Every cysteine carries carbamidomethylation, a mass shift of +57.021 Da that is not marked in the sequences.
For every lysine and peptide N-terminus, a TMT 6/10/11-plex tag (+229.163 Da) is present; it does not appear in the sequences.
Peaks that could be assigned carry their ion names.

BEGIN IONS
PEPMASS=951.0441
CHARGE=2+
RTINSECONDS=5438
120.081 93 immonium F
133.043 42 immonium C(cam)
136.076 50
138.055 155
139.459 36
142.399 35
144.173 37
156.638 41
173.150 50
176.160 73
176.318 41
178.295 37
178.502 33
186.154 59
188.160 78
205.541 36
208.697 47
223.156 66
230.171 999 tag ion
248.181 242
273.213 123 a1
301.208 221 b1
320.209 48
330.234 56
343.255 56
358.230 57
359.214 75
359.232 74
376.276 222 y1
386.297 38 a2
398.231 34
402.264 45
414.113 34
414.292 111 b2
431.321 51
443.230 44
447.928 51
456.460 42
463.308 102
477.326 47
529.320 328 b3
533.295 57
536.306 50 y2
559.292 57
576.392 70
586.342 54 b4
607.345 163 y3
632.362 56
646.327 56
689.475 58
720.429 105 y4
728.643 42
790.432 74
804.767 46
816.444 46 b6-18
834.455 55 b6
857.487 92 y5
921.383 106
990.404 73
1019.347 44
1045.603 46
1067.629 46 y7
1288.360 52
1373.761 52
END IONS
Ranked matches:
* ALN[Deamidated]GFTPLHIACK: 0.99
PTMs: deamidation on N3
Formula: C81[13C]8H143N19[15N]2O22S
Matched intensity: 50%
Precursor neutral mass: 1900.074 Da
Residues whose order the peaks leave open: F5-T6, P7-L8

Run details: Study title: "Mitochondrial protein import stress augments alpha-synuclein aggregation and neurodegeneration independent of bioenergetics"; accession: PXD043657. Species sampled: Mus musculus. Mouse model of Parkinson disease expressing A53T alpha-synuclein was compared with the same model carrying a mild mitochondrial protein import clogger (Ant1 mutant). Detergent-insoluble fractions of spinal cord were analysed by TMT proteomics to find co-aggregating mitochondrial proteins. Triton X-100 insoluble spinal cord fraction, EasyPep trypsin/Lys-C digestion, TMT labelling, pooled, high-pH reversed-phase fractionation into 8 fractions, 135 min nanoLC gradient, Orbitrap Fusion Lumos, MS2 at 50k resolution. Recorded for this sample: material: spinal cord, Triton X-100 insoluble fraction; extract: 0.5% Triton X-100 insoluble fraction. Digestion of the proteins employed trypsin. These spectra were measured on Orbitrap Fusion Lumos.